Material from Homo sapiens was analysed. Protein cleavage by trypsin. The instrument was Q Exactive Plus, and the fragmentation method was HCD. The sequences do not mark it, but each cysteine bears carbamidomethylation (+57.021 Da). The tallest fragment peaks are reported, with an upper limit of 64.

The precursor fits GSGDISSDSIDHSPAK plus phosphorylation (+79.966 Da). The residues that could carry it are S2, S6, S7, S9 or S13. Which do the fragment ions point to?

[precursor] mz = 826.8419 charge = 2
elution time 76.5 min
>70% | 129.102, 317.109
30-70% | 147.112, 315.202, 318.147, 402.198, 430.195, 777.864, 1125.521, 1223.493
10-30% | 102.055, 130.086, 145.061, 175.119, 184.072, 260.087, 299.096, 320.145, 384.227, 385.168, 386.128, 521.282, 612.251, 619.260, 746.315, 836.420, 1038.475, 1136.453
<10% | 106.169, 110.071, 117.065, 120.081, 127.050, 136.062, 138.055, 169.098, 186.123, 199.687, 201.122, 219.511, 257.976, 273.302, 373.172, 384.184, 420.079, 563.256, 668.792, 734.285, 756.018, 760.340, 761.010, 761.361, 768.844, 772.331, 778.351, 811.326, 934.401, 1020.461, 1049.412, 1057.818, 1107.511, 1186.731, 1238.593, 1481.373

Localization to S13 is in line with y5 at 619.260 and y6 at 734.285; localization to S9 is not. The signal assigned to y5 at 619.260, y6 at 734.285 and y8 at 934.401 is compatible with S13 and not with S7. The evidence from y5 at 619.260, y8 at 934.401 and y10 at 1136.453 fits S13 and not S6. Assigned site S13: GSGDISSDSIDHS(ph)PAK.

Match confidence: 99%
Annotation:
110.071,H immonium
117.065,a2
127.050,b2-H2O
129.102,y1-H2O
130.086,y1-NH3
145.061,b2
147.112,y1
169.098,internal-PA
184.072,b3-H2O
201.122,y2-NH3
260.087,internal-SGD
299.096,b4-H2O
315.202,y3
317.109,b4
373.172,internal-SGDI
384.227,y4-H3PO4
402.198,a5
430.195,b5
521.282,y5-H3PO4
563.256,y11-H3PO4²⁺
612.251,y11²⁺
619.260,y5
668.792,y12²⁺
734.285,y6
836.420,y8-H3PO4
934.401,y8
1038.475,y10-H3PO4
1125.521,y11-H3PO4
1136.453,y10
1223.493,y11
1238.593,y12-H3PO4